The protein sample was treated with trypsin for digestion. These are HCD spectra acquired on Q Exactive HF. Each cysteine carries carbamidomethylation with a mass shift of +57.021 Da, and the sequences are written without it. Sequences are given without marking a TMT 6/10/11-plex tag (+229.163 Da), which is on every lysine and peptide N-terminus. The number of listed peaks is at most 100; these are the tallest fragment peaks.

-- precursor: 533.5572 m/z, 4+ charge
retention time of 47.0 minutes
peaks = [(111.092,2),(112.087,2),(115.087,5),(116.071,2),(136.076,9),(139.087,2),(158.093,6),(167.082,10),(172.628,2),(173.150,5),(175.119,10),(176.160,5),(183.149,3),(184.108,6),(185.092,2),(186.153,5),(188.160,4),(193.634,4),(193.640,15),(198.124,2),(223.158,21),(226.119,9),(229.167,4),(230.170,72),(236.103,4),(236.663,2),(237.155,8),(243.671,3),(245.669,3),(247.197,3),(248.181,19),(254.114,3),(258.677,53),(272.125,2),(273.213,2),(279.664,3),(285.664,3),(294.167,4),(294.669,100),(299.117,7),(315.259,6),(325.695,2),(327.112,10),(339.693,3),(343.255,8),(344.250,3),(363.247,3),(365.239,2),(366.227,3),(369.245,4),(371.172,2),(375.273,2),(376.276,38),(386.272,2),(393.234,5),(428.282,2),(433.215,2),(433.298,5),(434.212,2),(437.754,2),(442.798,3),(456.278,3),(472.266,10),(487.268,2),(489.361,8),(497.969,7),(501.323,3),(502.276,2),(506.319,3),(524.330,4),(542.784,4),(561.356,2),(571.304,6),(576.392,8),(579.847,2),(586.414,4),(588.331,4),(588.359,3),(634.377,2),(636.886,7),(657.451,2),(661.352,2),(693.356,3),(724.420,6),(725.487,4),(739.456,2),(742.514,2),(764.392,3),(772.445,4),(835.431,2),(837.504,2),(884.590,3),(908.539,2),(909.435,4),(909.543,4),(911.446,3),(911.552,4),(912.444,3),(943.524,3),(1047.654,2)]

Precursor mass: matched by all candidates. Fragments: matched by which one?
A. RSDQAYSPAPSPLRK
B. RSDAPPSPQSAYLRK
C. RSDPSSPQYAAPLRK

Selected: C, RSDPSSPQYAAPLRK. The b and y ion matches total 9 for A, 7 for B and 15 for C.

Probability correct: 0.95
Ion assignments: 294.669 b3 2+; 230.170 whole tag; 376.276 y1; 193.640 b1 2+; 136.076 Y immonium; 237.155 b2 2+; 636.886 y9 2+; 571.304 b3-NH3; 588.331 b3; 772.445 y12 2+; 725.487 y4-NH3; 524.330 y7 2+; 542.784 b8 2+; 363.247 y4-NH3 2+; 254.114 int. PSS-H2O; 442.798 y6 2+; 588.359 y8 2+; 285.664 b3-H2O 2+; 456.278 b2-NH3; 884.590 y6; 579.847 y8-NH3 2+; 742.514 y4; 1047.654 y7; 386.272 b1; 112.087 R-NH3 immonium; 272.125 int. PSS